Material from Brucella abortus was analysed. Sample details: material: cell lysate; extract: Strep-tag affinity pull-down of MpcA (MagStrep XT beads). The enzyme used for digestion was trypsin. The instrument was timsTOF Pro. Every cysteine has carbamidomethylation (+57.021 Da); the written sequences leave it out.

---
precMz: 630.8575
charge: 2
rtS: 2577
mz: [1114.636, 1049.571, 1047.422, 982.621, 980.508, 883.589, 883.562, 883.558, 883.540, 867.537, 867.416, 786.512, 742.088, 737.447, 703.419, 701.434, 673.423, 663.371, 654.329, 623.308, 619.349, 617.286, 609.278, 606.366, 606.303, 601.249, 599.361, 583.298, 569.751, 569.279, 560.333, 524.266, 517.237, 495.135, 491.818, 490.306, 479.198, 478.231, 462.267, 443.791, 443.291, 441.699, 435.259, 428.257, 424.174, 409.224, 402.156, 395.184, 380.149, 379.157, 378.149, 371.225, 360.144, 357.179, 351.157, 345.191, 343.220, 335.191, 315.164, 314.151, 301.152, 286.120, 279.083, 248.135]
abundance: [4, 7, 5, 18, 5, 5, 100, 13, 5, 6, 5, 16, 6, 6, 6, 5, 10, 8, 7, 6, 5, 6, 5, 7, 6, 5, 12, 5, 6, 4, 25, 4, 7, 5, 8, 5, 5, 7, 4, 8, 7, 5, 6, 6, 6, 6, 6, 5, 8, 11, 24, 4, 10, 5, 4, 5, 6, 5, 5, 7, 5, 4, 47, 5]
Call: MM(ox)VPLLATQLK, likely, 75%; else M(ox)MVPLLATQLK, long shot, 25%
Localization is not certain.
Fragment assignments (best match): 560.333 (y5) | 673.423 (y6) | 786.512 (y7) | 883.562 (y8) | 982.621 (y9) | 491.818 (y9(2+)) | 279.083 (b2) | 378.149 (b3) | 371.225 (y3-NH3) | 314.151 (b3-CH4SO) | 360.144 (b3-H2O) | 301.152 (int ATQ)